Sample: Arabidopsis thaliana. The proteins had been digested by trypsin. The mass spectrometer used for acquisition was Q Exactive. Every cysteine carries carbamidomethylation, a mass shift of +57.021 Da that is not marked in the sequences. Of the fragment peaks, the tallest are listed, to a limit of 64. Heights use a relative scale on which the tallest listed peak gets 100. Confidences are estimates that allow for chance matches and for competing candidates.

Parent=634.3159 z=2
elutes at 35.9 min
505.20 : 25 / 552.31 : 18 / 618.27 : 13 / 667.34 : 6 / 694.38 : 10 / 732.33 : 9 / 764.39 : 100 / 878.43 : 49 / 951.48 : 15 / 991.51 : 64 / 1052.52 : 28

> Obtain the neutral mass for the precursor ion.
Applying (m/z − 1.00728) × 2 yields 1266.617 Da.

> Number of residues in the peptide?
Peptide length = 10 residues.

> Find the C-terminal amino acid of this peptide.
Residue: lysine (K).

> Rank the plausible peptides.
FELNPDEYIK
Assignment confidence: 99%
Could also be: n/a

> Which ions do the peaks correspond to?
505.20 int(PDEY) | 552.31 y4 | 667.34 y5 | 764.39 y6 | 878.43 y7 | 991.51 y8

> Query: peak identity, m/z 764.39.
The ion y6 accounts for m/z 764.39: the last 6 residues (PDEYIK), charge 1+.

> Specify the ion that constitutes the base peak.
For m/z 764.39, the assignment is y6: the last 6 residues (PDEYIK), charge 1+.

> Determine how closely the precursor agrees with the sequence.
m/z calculated: 634.3139. Resulting error: +3.2 ppm.

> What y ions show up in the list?
y4, y5, y6, y7 and y8.